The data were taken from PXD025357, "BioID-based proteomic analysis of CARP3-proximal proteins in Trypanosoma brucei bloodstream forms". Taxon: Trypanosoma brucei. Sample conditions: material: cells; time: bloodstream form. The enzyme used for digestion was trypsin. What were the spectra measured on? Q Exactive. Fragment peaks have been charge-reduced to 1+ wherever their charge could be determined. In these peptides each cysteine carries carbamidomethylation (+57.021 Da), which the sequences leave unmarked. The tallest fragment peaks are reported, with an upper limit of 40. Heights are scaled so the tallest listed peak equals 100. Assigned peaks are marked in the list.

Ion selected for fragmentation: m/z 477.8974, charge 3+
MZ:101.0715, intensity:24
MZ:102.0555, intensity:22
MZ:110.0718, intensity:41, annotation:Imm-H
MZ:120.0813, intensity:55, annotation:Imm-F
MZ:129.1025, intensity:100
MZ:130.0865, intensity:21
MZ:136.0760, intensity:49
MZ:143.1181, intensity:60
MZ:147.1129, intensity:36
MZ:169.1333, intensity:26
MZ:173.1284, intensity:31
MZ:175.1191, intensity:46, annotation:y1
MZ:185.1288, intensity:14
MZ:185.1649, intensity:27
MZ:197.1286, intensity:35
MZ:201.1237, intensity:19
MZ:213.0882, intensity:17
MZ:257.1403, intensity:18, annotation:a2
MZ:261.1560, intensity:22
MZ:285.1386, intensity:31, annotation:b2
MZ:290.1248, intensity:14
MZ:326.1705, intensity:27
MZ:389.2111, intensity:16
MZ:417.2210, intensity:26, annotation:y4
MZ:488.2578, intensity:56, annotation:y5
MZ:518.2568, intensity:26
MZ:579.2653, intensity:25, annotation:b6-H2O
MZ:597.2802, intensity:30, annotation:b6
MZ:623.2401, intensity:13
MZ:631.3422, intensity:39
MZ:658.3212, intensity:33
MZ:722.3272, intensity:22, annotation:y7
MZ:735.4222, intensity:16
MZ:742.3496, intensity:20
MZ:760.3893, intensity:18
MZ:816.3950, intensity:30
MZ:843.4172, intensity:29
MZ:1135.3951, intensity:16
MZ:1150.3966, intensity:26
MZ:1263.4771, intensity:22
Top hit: HFGPGTLSM(ox)ANAGR (prob. 90%)
Formula: C60H94N20O19S
Precursor error: -1.5 ppm
Matched intensity: 29%
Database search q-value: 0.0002
Neutral mass: 1430.670 Da
Order not fixed by the main ion series: H1-F2, G3-T6, S8-M9, N11-G13